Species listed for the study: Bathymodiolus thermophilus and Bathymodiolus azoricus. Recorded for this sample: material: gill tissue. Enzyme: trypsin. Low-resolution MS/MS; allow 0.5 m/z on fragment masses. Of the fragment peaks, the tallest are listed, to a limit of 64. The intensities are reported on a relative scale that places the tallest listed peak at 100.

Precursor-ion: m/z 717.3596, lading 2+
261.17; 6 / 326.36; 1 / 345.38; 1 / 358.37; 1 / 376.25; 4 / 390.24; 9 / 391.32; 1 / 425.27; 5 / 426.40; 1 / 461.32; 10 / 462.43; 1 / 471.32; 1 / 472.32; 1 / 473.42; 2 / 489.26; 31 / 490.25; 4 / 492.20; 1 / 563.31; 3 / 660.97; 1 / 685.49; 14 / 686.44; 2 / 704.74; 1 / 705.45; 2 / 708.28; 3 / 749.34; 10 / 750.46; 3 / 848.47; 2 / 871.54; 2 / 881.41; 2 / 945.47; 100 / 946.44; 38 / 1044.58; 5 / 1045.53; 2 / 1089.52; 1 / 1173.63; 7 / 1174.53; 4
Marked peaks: 563.31 y5, 749.34 y7, 945.47 y9, 1044.58 y10, 1173.63 y11, 261.17 b2, 390.24 b3, 489.26 b4, 685.49 b6, 1089.52 b10, 461.32 a4, 708.28 precursor-18(2+), 391.32 b3 iso1, 490.25 b4 iso1, 686.44 b6 iso1, 750.46 y7 iso1, 946.44 y9 iso1, 1045.53 y10 iso1, 1174.53 y11 iso1
Peptide: LM(ox)EVPVGEAM(ox)LGR (0.99)
PTMs: oxidation on M2 and oxidation on M10
Precursor error: -0.5 ppm
Intensity explained: 89%
Backbone bonds with an ion: 6 of 12
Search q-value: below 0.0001
Order not fixed by the main ion series: L1-M2, P5-V6, G7-E8, A9-M10, L11-R13